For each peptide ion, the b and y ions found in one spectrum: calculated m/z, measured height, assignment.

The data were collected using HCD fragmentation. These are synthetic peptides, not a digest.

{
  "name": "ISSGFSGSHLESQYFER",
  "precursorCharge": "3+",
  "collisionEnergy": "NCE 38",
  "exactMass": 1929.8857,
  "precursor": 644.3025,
  "data": [[175.119, 778, "y1"], [201.123, 479, "b2"], [226.119, 353, "y3^2+"], [304.162, 123, "y2"], [451.230, 176, "y3"], [604.788, 443, "y9^2+"], [614.293, 319, "y4"], [648.304, 127, "y10^2+"], [676.815, 124, "y11^2+"], [720.331, 330, "y12^2+"], [742.352, 98, "y5"], [793.865, 101, "y13^2+"], [822.376, 146, "y14^2+"], [829.384, 653, "y6"], [865.892, 193, "y15^2+"], [909.408, 193, "y16^2+"], [958.427, 999, "y7"], [1071.510, 734, "y8"], [1208.569, 326, "y9"], [1295.601, 151, "y10"], [1352.623, 185, "y11"], [1439.655, 204, "y12"]]
}

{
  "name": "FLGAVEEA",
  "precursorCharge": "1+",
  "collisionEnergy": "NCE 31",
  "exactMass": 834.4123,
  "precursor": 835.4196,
  "data": [[219.098, 133, "y2"], [261.160, 388, "b2"], [318.181, 999, "b3"], [348.140, 85, "y3"], [389.218, 808, "b4"], [447.209, 72, "y4"], [488.287, 209, "b5"], [617.329, 85, "b6"]]
}

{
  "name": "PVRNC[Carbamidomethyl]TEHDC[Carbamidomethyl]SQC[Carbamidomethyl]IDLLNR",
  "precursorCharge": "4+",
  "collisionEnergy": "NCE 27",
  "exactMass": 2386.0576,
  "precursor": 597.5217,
  "data": [[175.119, 39, "y1"], [258.169, 20, "y4^2+"], [289.162, 97, "y2"], [315.682, 9, "y5^2+"], [353.230, 9, "b3"], [372.224, 16, "y6^2+"], [402.246, 275, "y3"], [423.841, 17, "b10^3+"], [429.200, 9, "b7^2+"], [452.239, 24, "y7^2+"], [452.852, 27, "b11^3+"], [495.538, 228, "b12^3+"], [497.730, 11, "b8^2+"], [515.330, 308, "y4"], [548.882, 142, "b13^3+"], [555.243, 35, "b9^2+"], [624.919, 10, "b15^3+"], [630.357, 999, "y5"], [635.259, 90, "b10^2+"], [678.775, 165, "b11^2+"], [728.351, 10, "b6"], [742.804, 528, "b12^2+"], [743.441, 186, "y6"], [765.843, 11, "y12^2+"], [822.819, 417, "b13^2+"], [857.393, 22, "b7"], [879.361, 32, "b14^2+"], [903.472, 88, "y7"], [936.875, 127, "b15^2+"], [993.417, 20, "b16^2+"], [994.452, 28, "b8"], [1109.479, 18, "b9"], [1269.510, 7, "b10"]]
}

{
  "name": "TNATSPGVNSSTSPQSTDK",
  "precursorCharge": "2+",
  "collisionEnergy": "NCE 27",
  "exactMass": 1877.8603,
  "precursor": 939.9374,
  "data": [[147.113, 20, "y1"], [216.098, 135, "b2"], [262.140, 26, "y2"], [287.135, 176, "b3"], [363.187, 31, "y3"], [388.183, 102, "b4"], [450.219, 59, "y4"], [475.215, 128, "b5"], [572.267, 8, "b6"], [578.278, 7, "y5"], [629.289, 13, "b7"], [675.331, 236, "y6"], [702.834, 745, "y14^2+"], [728.357, 60, "b8"], [746.350, 282, "y15^2+"], [762.363, 103, "y7"], [796.874, 49, "y16^2+"], [832.392, 51, "y17^2+"], [842.400, 27, "b9"], [863.411, 66, "y8"], [929.432, 15, "b10"], [950.443, 72, "y9"], [1016.464, 8, "b11"], [1037.475, 120, "y10"], [1117.512, 11, "b12"], [1151.517, 314, "y11"], [1204.544, 20, "b13"], [1250.586, 40, "y12"], [1307.607, 75, "y13"], [1404.660, 999, "y14"], [1491.692, 216, "y15"], [1592.740, 59, "y16"], [1663.777, 21, "y17"]]
}